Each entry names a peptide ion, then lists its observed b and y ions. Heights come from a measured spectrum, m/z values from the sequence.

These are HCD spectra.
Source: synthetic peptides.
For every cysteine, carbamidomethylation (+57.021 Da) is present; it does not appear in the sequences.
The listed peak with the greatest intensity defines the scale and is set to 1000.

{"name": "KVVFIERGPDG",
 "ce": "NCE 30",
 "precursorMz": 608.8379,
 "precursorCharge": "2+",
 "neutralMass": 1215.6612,
 "mz_values": [228.171, 288.119, 327.239, 345.140, 474.307, 501.242, 571.322, 587.392, 630.284, 743.368, 872.535, 890.437, 989.505, 1088.573],
 "intensity_values": [160, 20, 150, 30, 40, 60, 90, 40, 170, 280, 20, 630, 1000, 300],
 "ann": ["b2", "y3", "b3", "y4", "b4", "y5", "b10++", "b5", "y6", "y7", "b7", "y8", "y9", "y10"]}

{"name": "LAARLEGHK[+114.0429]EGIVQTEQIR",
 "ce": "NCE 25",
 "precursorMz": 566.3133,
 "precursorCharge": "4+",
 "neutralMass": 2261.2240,
 "mz_values": [175.119, 185.128, 288.203, 323.680, 387.709, 416.262, 424.741, 437.243, 463.925, 496.948, 539.634, 545.304, 545.809, 573.316, 610.331, 638.841, 646.352, 654.393, 693.375, 695.383, 707.886, 744.918, 774.410, 776.416, 808.947, 848.474, 859.471, 873.479],
 "intensity_values": [70, 30, 60, 80, 70, 220, 50, 50, 90, 200, 170, 340, 30, 110, 110, 140, 1000, 90, 50, 770, 40, 570, 410, 30, 120, 40, 50, 60],
 "ann": ["y1", "b2", "y2", "y5++", "y6++", "y3", "b8++", "y7++", "b12+++", "b13+++", "b14+++", "y4", "b9++", "b15+++", "b10++", "b11++", "y5", "b6", "y17+++", "b12++", "y11++", "b13++", "y6", "y12++", "b14++", "b8", "b15++", "y7"]}

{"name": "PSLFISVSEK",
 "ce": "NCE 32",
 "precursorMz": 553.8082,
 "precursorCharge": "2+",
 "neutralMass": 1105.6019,
 "mz_values": [147.113, 185.092, 276.155, 298.176, 363.187, 405.224, 445.245, 462.256, 549.288, 558.329, 645.361, 662.372, 744.429, 809.440, 922.524, 960.504, 1009.556],
 "intensity_values": [360, 890, 100, 390, 470, 20, 210, 180, 650, 50, 50, 650, 20, 1000, 750, 20, 960],
 "ann": ["y1", "b2", "y2", "b3", "y3", "y7++", "b4", "y4", "y5", "b5", "b6", "y6", "b7", "y7", "y8", "b9", "y9"]}

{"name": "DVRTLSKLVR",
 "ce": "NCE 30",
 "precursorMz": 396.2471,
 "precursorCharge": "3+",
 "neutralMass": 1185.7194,
 "mz_values": [175.119, 194.139, 215.103, 236.629, 258.187, 274.187, 301.703, 336.687, 358.245, 371.204, 387.271, 408.769, 457.277, 472.251, 486.819, 515.366, 536.353, 585.336, 602.398, 672.367, 715.482, 800.462],
 "intensity_values": [230, 30, 40, 30, 70, 370, 90, 20, 160, 80, 1000, 20, 40, 280, 130, 240, 30, 210, 250, 230, 10, 80],
 "ann": ["y1", "y3++", "b2", "b4++", "y4++", "y2", "y5++", "b6++", "y6++", "b3", "y3", "y7++", "b8++", "b4", "y8++", "y4", "y9++", "b5", "y5", "b6", "y6", "b7"]}